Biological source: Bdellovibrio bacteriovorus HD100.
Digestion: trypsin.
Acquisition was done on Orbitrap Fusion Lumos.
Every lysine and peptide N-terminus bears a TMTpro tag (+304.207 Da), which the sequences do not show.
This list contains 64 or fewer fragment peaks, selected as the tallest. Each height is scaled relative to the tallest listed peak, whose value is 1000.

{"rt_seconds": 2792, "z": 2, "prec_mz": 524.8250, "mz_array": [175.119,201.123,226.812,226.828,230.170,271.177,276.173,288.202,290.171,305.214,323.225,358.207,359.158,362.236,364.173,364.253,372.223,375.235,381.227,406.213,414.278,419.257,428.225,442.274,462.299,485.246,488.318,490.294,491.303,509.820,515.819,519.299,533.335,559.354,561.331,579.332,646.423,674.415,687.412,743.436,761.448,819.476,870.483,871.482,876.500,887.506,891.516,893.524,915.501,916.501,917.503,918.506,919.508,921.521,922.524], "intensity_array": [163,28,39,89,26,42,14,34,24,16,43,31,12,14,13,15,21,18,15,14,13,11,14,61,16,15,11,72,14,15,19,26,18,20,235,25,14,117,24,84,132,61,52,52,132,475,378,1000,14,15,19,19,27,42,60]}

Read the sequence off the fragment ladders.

The uncharged mass of the precursor at m/z 524.8250 (2+) is 1047.635 Da.

y series, read from the C-terminus, beginning at water plus a proton (19.018):
y1 175.119: +156.101 = R
y2 288.202: +113.083 = L/I
y3 375.235: +87.033 = S
y4 488.318: +113.083 = L/I
y5 559.354: +71.036 = A
y(n) 687.412: +128.058 = a gap (could be Q, or A + G, in either order)
MH+ exceeds the last y ion by 361.23, corresponding to G with the terminal +304.21

Beginning at a proton (1.007), read the b ions from the N-terminus:
b1 362.236: +361.229 = G with the terminal +304.21
b2 419.257: +57.021 = G
b3 490.294: +71.037 = A
b4 561.331: +71.037 = A
b5 674.415: +113.084 = L/I
b6 761.448: +87.033 = S
Interval from the last b ion to the full peptide (MH+ less H2O): 269.18 = a gap (could be L/I + R, in either order)

Record: peptide GGAALSIR, matched; mass 1047.636 Da, calculated. The mass differences alone cannot distinguish L from I.

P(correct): 99%
Fragment matches: 175.119: y1 +R, 288.202: y2 +I, 375.235: y3 +S, 488.318: y4 +L, 559.354: y5 +A, 687.412: y7 +GA, 362.236: b1 +G, 419.257: b2 +G, 490.294: b3 +A, 561.331: b4 +A, 674.415: b5 +L, 761.448: b6 +S, 271.177: y2-17, 358.207: y3-17, 743.436: b6-18, 462.299: a3, 533.335: a4, 646.423: a5, 515.819: precursor-18^2, 305.214: whole tag